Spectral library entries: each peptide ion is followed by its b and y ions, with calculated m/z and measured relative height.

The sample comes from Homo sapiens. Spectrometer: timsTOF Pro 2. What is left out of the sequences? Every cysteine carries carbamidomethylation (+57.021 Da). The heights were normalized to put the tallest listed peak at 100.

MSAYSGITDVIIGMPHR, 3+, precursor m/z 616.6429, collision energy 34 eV
(409.231 21)(y3+) (540.271 28)(y4+) (597.293 100)(y5+)
(710.318 30)(b7+) (710.377 49)(y6+) (815.424 42)(y15++)
(823.461 34)(y7+) (926.392 29)(b9+) (1025.461 35)(b10+)
(1037.556 25)(y9+) (1138.604 20)(y10+) (1308.709 24)(y12+)

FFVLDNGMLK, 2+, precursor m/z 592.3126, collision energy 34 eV
(391.237 42)(y3+) (448.259 23)(y4+) (677.329 51)(y6+)
(736.366 100)(b6+) (790.413 54)(y7+) (889.481 33)(y8+)

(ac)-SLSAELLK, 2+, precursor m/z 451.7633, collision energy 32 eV
(243.134 48)(b2+) (260.197 46)(y2+) (330.166 100)(b3+)
(401.203 46)(b4+) (530.246 44)(b5+) (643.330 36)(b6+)

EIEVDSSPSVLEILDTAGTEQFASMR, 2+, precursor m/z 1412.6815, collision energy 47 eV
(393.191 100)(y3+) (464.229 39)(y4+) (611.297 40)(y5+)
(673.304 18)(b6+) (739.356 39)(y6+) (868.398 29)(y7+)
(969.446 19)(y8+) (1026.467 25)(y9+) (1097.504 54)(y10+)
(1198.552 26)(y11+) (1313.579 17)(y12+) (1511.784 20)(b14+)
(1539.747 52)(y14+)

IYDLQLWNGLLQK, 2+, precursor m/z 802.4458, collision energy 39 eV
(275.171 36)(y2+) (388.255 36)(y3+) (392.182 100)(b3+)
(501.340 14)(y4+) (505.266 22)(b4+) (558.361 32)(y5+)
(633.324 18)(b5+) (672.404 32)(y6+) (746.408 22)(b6+)
(858.483 45)(y7+) (932.488 17)(b7+) (971.567 34)(y8+)
(1046.531 8)(b8+) (1099.626 10)(y9+) (1103.552 15)(b9+)
(1212.710 25)(y10+) (1216.636 34)(b10+) (1327.737 24)(y11+)
(1329.720 19)(b11+) (1490.800 23)(y12+)

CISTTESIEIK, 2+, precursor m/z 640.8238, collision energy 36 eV
(260.197 50)(y2+) (274.122 44)(b2+) (361.154 48)(b3+)
(389.239 44)(y3+) (502.324 15)(y4+) (589.356 34)(y5+)
(718.398 35)(y6+) (819.446 100)(y7+) (920.494 20)(y8+)
(1007.526 60)(y9+) (1021.451 37)(b9+)

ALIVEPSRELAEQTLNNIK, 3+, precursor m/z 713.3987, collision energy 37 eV
(298.213 19)(b3+) (374.240 23)(y3+) (397.281 9)(b4+)
(488.283 27)(y4+) (526.324 12)(b5+) (554.822 27)(b10++)
(601.367 11)(y5+) (623.376 9)(b6+) (702.414 26)(y6+)
(769.415 15)(b14++) (806.936 36)(y14++) (830.473 2)(y7+)
(871.458 39)(y15++) (920.992 100)(y16++) (959.516 12)(y8+)
(977.534 46)(y17++) (995.552 11)(b9+) (1030.553 16)(y9+)
(1108.636 14)(b10+) (1143.637 14)(y10+) (1436.774 7)(b13+)